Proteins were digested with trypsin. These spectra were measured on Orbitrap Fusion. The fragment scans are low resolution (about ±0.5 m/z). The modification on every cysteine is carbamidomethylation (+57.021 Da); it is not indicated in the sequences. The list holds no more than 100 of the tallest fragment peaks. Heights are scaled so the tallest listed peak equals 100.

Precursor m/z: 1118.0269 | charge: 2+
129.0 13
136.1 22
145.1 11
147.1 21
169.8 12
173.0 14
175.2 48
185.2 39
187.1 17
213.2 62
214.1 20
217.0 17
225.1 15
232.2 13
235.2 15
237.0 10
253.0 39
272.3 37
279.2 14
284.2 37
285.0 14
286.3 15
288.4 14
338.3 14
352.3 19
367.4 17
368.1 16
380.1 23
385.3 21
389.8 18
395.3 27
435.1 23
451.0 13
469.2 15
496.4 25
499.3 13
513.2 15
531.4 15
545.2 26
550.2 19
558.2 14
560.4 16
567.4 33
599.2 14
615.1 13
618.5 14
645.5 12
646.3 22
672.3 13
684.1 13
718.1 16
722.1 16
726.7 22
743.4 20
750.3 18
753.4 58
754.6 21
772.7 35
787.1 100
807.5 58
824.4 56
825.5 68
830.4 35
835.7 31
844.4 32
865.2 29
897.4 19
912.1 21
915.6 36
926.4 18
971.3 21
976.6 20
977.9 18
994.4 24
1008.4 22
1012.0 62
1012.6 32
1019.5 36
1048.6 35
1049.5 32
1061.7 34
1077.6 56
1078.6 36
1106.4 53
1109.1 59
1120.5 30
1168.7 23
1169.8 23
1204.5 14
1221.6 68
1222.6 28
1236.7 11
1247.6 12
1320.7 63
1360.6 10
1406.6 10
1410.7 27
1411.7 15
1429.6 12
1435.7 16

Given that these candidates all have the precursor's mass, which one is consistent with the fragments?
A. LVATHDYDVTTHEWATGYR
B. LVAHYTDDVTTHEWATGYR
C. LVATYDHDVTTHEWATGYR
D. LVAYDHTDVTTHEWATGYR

The answer is C, LVATYDHDVTTHEWATGYR. Matching the b and y ions to the spectrum gives 22 for A, 20 for B, 24 for C and 20 for D.

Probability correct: 0.99
Peak identities: Imm-Y at 136.1, y1 at 175.2, a2 at 185.2, b2 at 213.2, b3 at 284.2, y2 at 338.3, b4-H2O at 367.4, b4 at 385.3, y3 at 395.3, y4 at 496.4, y5 at 567.4, y6 at 753.4, y6 iso1 at 754.6, y13^2 at 787.1, y14^2 at 844.4, b8-H2O at 897.4, b8 at 915.6, y16^2 at 976.6, y17^2 at 1012.0, y8 at 1019.5, y18^2 at 1061.7, parent-H2O^2 at 1109.1, y9 at 1120.5, y10 at 1221.6, y10 iso1 at 1222.6, y11 at 1320.7, y12 at 1435.7